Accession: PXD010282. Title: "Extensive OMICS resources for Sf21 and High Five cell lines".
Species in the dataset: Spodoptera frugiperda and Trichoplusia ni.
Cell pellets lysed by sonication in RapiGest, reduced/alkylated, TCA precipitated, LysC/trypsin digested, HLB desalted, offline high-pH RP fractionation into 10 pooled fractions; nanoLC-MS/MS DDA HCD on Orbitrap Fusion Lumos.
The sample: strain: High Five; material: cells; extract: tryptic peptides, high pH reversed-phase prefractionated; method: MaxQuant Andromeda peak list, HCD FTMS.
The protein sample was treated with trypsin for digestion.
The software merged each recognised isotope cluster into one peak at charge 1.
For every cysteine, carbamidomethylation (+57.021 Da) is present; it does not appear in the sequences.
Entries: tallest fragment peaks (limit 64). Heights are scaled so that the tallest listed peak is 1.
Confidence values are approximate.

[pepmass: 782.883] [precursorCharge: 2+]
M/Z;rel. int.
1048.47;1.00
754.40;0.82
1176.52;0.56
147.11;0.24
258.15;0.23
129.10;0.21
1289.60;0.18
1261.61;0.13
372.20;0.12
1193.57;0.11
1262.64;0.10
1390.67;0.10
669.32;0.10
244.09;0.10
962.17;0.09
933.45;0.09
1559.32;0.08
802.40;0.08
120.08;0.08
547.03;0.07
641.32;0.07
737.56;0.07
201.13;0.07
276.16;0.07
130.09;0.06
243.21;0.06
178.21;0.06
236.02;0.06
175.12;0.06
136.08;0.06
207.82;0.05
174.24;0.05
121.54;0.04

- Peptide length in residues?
  The peptide has 13 residues.

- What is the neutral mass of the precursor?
  With 1.00728 as the proton mass, (m/z − 1.00728) × 2 = 1563.751 Da.

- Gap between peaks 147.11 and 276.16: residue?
  Observed difference: 129.05. Matching residue: glutamate (E). Residue mass: 129.04.

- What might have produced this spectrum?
  1. GTGRPWFMDQLEK (prob. 0.99)

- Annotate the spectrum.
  {"Imm-F": 120.08, "y1-H2O": 129.10, "y1-NH3": 130.09, "y1": 147.11, "internal-DQ": 244.09, "y2-H2O": 258.15, "y2": 276.16, "b4": 372.20, "b7": 802.40, "b8": 933.45, "b9": 1048.47, "b10": 1176.52, "y9": 1193.57, "a11": 1261.61, "b11": 1289.60}

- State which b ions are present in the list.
  b4, b7, b8, b9, b10 and b11.

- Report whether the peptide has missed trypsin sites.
  The peptide contains none.

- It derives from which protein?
  Methionine aminopeptidase (LOC113500545, A0A7E5W902, Trichoplusia ni), residues 364 to 376.

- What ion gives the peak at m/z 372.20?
  m/z 372.20 is identified as b4, representing the first 4 residues (GTGR), charge 1+.